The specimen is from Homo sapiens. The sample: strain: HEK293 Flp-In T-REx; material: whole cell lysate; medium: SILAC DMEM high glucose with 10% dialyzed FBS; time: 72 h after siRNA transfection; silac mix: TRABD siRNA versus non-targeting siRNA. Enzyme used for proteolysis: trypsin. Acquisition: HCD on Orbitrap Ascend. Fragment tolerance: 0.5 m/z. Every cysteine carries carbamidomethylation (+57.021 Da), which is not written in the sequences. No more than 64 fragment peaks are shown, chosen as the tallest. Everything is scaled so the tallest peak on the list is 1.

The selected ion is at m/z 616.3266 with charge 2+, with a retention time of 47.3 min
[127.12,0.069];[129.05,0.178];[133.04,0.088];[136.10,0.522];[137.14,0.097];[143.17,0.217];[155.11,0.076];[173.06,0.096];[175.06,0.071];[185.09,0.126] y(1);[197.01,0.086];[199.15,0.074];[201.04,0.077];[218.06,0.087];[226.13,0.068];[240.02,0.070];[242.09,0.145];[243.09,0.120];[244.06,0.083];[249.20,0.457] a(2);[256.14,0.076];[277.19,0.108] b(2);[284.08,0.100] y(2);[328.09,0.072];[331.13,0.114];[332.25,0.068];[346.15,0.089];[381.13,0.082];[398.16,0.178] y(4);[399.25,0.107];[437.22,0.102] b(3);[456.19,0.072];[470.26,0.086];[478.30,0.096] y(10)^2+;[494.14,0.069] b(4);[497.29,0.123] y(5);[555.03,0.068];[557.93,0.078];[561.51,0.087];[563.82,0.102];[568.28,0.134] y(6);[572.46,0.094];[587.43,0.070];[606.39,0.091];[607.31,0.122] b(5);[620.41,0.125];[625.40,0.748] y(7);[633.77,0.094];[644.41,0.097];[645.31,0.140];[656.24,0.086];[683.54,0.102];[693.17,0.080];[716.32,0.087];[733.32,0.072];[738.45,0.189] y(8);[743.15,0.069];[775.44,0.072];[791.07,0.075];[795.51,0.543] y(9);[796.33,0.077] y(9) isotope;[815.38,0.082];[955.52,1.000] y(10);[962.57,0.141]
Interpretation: YLCGLGAVGGVR(+10.01) (0.99)
Monoisotopic mass: 1230.6418 Da
Mass error: -2.6 ppm
Intensity explained: 46%
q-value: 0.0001
Protein: Epiplakin (EPPK1, P58107)
Residues: 925-936
Measured neutral mass: 1230.639 Da
Order taken from the database: Y1-L2